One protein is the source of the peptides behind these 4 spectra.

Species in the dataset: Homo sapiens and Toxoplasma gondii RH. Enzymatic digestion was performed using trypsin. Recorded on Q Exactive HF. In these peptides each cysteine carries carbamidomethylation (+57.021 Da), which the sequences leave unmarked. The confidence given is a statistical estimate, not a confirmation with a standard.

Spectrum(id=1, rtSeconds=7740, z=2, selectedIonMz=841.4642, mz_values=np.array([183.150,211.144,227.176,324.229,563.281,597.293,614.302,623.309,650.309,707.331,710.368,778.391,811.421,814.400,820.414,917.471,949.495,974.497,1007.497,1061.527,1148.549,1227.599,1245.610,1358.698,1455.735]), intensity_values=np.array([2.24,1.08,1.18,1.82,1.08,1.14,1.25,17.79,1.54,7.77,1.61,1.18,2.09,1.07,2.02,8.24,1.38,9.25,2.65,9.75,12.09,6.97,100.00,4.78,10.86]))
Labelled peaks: y5 = 563.281; y6 = 650.309; y7 = 707.331; y8 = 820.414; y9 = 917.471; y10 = 974.497; y11 = 1061.527; y12 = 1148.549; y13 = 1245.610; y13(2+) = 623.309; y14 = 1358.698; y15 = 1455.735; b2 = 227.176; b3 = 324.229; y13-H2O = 1227.599; y13-H2O(2+) = 614.302; internal LP-CO = 183.150; internal LP = 211.144
Top candidate: LLPIPSSGPLGSSAETR [99%]

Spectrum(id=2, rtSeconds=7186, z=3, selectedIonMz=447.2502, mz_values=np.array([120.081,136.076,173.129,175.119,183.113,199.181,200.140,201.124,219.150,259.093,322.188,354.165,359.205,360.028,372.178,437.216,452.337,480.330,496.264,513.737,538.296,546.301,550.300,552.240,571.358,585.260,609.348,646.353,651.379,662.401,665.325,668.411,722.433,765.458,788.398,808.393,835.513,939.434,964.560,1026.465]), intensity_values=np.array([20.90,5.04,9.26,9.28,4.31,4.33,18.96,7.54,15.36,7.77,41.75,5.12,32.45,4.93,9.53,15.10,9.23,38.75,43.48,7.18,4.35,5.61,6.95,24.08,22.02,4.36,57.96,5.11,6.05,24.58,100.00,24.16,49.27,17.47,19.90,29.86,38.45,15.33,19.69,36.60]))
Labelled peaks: y1 = 175.119; y3 = 359.205; y4 = 496.264; y5 = 609.348; y6 = 722.433; y7 = 835.513; y8 = 964.560; y9-H2O(2+) = 538.296; a2 = 219.150; internal EEL-H2O = 354.165; internal EEL = 372.178; immonium F = 120.081
Top candidate: FVEELLLHPSR [99%]

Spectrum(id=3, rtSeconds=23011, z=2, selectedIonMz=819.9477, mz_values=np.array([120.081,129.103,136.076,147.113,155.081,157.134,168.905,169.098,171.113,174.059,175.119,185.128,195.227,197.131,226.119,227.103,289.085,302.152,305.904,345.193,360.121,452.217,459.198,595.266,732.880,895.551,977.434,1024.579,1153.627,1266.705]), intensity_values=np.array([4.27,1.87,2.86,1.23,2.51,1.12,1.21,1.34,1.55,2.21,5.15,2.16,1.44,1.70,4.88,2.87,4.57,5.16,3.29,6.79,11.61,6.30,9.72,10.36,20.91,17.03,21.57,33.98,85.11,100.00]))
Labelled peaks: y1 = 175.119; y7 = 895.551; y8 = 1024.579; y9 = 1153.627; y10 = 1266.705; b2 = 169.098; b3 = 226.119; internal PG = 155.081; internal LA-CO = 157.134; internal LA = 185.128; internal PGF = 302.152; immonium F = 120.081; immonium Y = 136.076
Top candidate: APGFLEELFLAYLR [99%]

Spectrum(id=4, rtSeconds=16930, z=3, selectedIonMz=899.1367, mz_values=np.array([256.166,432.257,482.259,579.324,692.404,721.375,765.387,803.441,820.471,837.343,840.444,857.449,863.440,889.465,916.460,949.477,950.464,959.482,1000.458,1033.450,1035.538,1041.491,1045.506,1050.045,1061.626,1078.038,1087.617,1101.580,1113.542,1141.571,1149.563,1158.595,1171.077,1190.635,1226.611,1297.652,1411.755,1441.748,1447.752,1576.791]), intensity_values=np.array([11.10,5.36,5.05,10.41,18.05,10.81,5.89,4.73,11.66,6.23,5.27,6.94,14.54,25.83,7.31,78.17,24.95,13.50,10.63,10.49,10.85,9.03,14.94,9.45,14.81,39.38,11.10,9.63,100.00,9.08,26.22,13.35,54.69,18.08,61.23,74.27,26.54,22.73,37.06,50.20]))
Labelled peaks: y4 = 432.257; y5 = 579.324; y6 = 692.404; y7 = 820.471; y9 = 1061.626; y10 = 1190.635; y12 = 1447.752; y13 = 1576.791; y16(2+) = 949.477; y19(2+) = 1078.038; y20(2+) = 1171.077; b3 = 256.166; y7-NH3 = 803.441; b11-H2O = 1101.580; b19-H2O(2+) = 1050.045
Top candidate: AAIVWGSLPSHEQEELQQLFAVSR [99%]

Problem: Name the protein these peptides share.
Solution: Uncharacterized protein (BN1205_075480, V4ZEE5, Toxoplasma gondii).